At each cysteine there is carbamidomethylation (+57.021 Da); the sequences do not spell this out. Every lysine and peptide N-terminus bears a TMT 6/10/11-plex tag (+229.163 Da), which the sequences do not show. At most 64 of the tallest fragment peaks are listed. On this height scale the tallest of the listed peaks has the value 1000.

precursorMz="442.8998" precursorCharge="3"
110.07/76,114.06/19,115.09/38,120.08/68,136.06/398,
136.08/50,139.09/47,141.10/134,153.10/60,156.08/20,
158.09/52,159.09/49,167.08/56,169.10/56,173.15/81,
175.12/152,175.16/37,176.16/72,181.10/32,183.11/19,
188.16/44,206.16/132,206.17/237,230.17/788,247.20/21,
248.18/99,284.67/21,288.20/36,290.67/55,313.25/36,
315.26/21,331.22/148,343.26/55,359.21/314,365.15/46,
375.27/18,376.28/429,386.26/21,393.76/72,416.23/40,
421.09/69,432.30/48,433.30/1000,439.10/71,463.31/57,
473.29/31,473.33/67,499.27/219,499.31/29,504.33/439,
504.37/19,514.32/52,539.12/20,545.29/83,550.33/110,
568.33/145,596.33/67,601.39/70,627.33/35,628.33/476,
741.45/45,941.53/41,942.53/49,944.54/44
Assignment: EWT(+79.97)PAGK (very high)
Modified residues: phosphorylation on T3
Formula: C52[13C]8H94N11[15N]2O18P
Calculated monoisotopic mass: 1325.6786 Da
Error: -0.8 ppm
Share of listed intensity explained: 54%
Bond coverage: 6 of 6
Species: Homo sapiens
Marked peaks:
110.07/76 [none],114.06/19 [none],115.09/38 [none],120.08/68 [none],136.06/398 [none],
136.08/50 [none],139.09/47 [none],141.10/134 [int(PA-CO)],153.10/60 [none],156.08/20 [none],
158.09/52 [none],159.09/49 [immonium W],167.08/56 [none],169.10/56 [int(PA)],173.15/81 [none],
175.12/152 [none],175.16/37 [none],176.16/72 [none],181.10/32 [none],183.11/19 [none],
188.16/44 [none],206.16/132 [none],206.17/237 [none],230.17/788 [tag ion],247.20/21 [none],
248.18/99 [none],284.67/21 [none],288.20/36 [none],290.67/55 [none],313.25/36 [none],
315.26/21 [none],331.22/148 [a1],343.26/55 [none],359.21/314 [b1],365.15/46 [none],
375.27/18 [none],376.28/429 [y1],386.26/21 [none],393.76/72 [none],416.23/40 [none],
421.09/69 [none],432.30/48 [none],433.30/1000 [y2],439.10/71 [none],463.31/57 [none],
473.29/31 [none],473.33/67 [none],499.27/219 [none],499.31/29 [none],504.33/439 [y3],
504.37/19 [none],514.32/52 [none],539.12/20 [none],545.29/83 [b2],550.33/110 [none],
568.33/145 [none],596.33/67 [none],601.39/70 [y4],627.33/35 [none],628.33/476 [b3-H3PO4],
741.45/45 [none],941.53/41 [none],942.53/49 [none],944.54/44 [none]

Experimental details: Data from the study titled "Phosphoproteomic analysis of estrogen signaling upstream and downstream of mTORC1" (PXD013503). The biological source of the sample is Homo sapiens. Conditions of this sample: strain: MCF-7; material: cells; mixed conditions: estrogen; estrogen plus rapamycin. MS used: Q Exactive.